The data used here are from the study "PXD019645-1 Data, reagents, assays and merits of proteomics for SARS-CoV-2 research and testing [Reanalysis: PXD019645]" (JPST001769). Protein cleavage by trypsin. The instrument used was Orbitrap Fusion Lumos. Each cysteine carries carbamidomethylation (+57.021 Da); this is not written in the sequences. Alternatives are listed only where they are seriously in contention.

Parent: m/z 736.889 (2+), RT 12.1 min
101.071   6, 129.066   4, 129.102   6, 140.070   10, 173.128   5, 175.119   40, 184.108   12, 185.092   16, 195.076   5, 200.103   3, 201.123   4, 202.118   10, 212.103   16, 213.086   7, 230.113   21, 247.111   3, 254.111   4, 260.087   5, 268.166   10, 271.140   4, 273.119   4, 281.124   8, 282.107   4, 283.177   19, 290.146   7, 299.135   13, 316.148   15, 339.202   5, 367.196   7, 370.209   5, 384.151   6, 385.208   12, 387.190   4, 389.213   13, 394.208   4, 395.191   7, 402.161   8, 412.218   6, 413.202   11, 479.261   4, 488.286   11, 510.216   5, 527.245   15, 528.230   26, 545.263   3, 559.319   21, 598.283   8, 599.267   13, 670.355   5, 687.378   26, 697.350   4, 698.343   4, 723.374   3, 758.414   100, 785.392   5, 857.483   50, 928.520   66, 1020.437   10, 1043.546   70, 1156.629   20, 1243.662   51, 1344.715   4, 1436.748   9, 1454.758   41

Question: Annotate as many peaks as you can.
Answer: 175.119 -> y1, 290.146 -> y2, 389.213 -> y3, 488.286 -> y4, 559.319 -> y5, 687.378 -> y6, 758.414 -> y7, 857.483 -> y8, 928.520 -> y9, 1043.546 -> y10, 1156.629 -> y11, 1243.662 -> y12, 1344.715 -> y13, 230.113 -> b2, 273.119 -> y2-NH3, 670.355 -> y6-NH3, 212.103 -> b2-H2O, 213.086 -> b2-NH3, 299.135 -> b3-H2O, 412.218 -> b4-H2O, 413.202 -> b4-NH3, 527.245 -> b5-H2O, 528.230 -> b5-NH3, 598.283 -> b6-H2O, 599.267 -> b6-NH3, 697.350 -> b7-H2O, 101.071 -> a1, 202.118 -> a2, 173.128 -> int(SL-CO), 200.103 -> int(AQ), 201.123 -> int(SL), 271.140 -> int(AQA), 316.148 -> int(SLD), 370.209 -> int(AVAQ), 385.208 -> int(AVVD)

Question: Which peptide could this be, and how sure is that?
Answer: QTSLDAVAQAVVDR (secure, 99%)

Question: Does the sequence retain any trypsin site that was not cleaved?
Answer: No.

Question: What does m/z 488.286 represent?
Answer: For m/z 488.286, the assignment is y4: the last 4 residues (VVDR), charge 1+.

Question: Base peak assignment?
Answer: m/z 758.414 is y7: the last 7 residues (AQAVVDR), charge 1+.

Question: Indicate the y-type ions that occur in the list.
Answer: y1, y2, y3, y4, y5, y6, y7, y8, y9, y10, y11, y12 and y13.